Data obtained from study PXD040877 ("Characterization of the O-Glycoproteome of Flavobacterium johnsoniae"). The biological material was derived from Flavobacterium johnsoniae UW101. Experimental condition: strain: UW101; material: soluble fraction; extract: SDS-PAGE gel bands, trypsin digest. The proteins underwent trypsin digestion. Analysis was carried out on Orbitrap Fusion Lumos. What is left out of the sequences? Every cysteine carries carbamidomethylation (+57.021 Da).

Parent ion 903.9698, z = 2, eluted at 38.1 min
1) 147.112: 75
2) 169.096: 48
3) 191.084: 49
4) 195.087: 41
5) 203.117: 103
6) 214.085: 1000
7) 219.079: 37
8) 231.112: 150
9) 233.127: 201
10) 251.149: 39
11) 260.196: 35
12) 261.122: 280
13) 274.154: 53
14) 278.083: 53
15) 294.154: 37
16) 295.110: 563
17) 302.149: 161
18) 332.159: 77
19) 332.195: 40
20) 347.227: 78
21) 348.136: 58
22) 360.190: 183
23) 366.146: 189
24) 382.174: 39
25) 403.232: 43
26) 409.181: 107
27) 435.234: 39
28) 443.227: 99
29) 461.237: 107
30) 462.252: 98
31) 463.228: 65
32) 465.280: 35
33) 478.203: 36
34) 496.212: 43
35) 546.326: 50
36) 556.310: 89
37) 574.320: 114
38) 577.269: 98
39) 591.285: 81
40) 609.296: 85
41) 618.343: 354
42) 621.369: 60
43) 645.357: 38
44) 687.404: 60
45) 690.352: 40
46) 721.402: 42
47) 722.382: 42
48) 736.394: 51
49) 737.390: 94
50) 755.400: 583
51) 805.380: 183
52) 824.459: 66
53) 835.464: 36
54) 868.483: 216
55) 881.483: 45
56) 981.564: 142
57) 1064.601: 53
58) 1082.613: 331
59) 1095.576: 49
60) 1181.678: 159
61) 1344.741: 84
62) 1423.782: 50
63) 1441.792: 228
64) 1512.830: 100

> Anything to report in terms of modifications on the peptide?
Yes, record oxidation on M2.

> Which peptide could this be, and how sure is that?
FM(ox)APYVTLIHGVDSLK [99%]

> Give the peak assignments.
147.112 y(1)
260.196 y(2)
347.227 y(3)
462.252 y(4)
618.343 y(6)
755.400 y(7)
868.483 y(8)
981.564 y(9)
1082.613 y(10)
1181.678 y(11)
1344.741 y(12)
1441.792 y(13)
721.402 y(13)++
1512.830 y(14)
295.110 b(2)
366.146 b(3)
737.390 y(7)-H2O
1064.601 y(10)-H2O
1423.782 y(13)-H2O
231.112 b(2)-CH4SO
302.149 b(3)-CH4SO
348.136 b(3)-H2O
169.096 AP internal
191.084 M(ox)A-CO internal
195.087 HG internal
219.079 M(ox)A internal
233.127 PY-CO internal
251.149 IH internal
261.122 PY internal
294.154 HGV internal
332.159 APY internal
360.190 PYV internal
409.181 HGVD internal
461.237 PYVT internal
465.280 TLIH internal
574.320 PYVTL internal
687.404 PYVTLI internal

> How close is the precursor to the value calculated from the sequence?
Calculation gives m/z 903.9766, hence an error of -7.5 ppm.

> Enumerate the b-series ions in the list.
b2 and b3.